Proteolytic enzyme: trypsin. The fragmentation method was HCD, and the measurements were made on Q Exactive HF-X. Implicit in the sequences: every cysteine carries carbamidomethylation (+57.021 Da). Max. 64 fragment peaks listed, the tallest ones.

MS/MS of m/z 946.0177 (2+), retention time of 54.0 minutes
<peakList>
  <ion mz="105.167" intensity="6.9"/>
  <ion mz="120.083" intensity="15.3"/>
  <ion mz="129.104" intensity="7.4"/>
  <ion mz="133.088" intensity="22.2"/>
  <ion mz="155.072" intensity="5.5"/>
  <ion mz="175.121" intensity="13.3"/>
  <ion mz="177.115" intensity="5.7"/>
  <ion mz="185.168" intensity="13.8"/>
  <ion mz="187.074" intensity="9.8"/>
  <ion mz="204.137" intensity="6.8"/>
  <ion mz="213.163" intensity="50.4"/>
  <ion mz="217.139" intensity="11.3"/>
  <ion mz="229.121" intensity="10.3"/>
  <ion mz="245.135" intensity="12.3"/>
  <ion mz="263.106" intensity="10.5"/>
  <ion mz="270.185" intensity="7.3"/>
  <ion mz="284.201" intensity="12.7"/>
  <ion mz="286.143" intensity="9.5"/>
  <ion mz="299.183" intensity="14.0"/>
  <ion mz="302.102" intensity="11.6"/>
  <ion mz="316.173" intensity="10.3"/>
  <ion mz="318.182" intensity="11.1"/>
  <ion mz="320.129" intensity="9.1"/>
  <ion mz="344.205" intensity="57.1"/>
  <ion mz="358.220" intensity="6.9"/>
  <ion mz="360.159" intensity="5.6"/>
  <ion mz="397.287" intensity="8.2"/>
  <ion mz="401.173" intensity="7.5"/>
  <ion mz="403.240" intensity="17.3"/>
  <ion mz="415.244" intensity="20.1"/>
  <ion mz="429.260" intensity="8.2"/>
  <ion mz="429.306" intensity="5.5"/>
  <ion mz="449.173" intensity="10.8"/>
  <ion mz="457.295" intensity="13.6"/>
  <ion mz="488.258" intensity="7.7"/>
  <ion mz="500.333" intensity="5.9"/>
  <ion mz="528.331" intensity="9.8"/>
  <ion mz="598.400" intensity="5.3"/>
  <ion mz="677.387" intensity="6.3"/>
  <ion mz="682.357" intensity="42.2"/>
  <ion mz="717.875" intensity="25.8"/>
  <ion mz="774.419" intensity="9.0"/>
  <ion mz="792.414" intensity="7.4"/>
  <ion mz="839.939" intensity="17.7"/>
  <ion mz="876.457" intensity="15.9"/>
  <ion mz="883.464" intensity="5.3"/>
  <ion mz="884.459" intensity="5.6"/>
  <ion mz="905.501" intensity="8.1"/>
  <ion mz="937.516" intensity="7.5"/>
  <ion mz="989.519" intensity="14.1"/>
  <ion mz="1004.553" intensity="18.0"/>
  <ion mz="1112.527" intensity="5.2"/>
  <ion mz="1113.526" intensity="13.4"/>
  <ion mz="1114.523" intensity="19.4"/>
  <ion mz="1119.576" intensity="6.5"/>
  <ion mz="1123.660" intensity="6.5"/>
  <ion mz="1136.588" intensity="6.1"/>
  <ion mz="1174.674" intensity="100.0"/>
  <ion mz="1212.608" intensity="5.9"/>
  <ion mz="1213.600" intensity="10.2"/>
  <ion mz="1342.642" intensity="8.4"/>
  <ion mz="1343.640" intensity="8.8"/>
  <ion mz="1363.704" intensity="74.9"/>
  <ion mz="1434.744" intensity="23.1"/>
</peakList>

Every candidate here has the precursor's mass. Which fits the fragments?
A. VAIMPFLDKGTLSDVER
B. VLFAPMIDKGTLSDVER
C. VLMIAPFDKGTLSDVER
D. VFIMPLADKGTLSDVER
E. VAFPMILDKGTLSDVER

C - VLMIAPFDKGTLSDVER.

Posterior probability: 0.99
Matched peaks: 120.083 -> imm(F) | 175.121 -> y1 | 185.168 -> a2 | 213.163 -> b2 | 217.139 -> int(LM-CO) | 229.121 -> int(VE) | 245.135 -> int(LM) | 263.106 -> int(FD) | 316.173 -> int(MIA) | 344.205 -> b3 | 358.220 -> int(LMI) | 360.159 -> int(PFD) | 403.240 -> y3 | 429.260 -> int(LMIA) | 457.295 -> b4 | 488.258 -> int(PFDK) | 500.333 -> a5 | 528.331 -> b5 | 682.357 -> y12++ | 717.875 -> y13++ | 774.419 -> y14++ | 839.939 -> y15++ | 876.457 -> y8 | 1004.553 -> y9 | 1119.576 -> y10 | 1363.704 -> y12 | 1434.744 -> y13